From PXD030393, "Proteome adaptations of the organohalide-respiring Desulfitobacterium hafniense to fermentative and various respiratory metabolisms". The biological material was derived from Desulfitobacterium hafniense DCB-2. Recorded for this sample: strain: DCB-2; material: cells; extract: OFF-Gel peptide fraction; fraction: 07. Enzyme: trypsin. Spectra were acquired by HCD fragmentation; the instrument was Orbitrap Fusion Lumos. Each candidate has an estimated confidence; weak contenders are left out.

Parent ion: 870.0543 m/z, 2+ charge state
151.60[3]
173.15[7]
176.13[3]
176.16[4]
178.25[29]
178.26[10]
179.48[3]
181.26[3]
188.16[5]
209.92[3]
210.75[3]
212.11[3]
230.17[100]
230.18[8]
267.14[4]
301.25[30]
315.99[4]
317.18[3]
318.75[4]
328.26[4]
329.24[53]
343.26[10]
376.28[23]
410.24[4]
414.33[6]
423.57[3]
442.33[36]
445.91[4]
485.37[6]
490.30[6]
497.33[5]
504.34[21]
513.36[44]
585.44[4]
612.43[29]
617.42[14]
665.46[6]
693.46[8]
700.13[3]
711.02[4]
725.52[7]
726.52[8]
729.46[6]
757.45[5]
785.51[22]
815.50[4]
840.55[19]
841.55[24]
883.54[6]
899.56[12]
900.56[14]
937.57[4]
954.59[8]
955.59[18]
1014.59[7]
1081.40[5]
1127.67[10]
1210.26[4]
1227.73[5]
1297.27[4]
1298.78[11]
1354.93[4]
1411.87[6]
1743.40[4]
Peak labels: 212.11: internal NP; 230.17: tag ion; 301.25: a1; 329.24: b1; 376.28: y1; 410.24: internal PALQ; 414.33: a2; 442.33: b2; 485.37: a3; 504.34: y2; 513.36: b3; 612.43: b4; 617.42: y3; 725.52: b5; 785.51: y5; 840.55: b6; 899.56: y6; 937.57: b7-NH3; 954.59: b7; 1014.59: y7; 1127.67: y8
Call: [+229.1629]-VIAVLDNPALQK[+229.1629] 0.99
PTMs: a TMT 6/10/11-plex tag on the N-terminus and a TMT 6/10/11-plex tag on K12
Calculated mass: 1738.0759 Da
Protein match: Tetratricopeptide repeat protein (Dhaf_3013, B8FYW3)
Species: Desulfitobacterium hafniense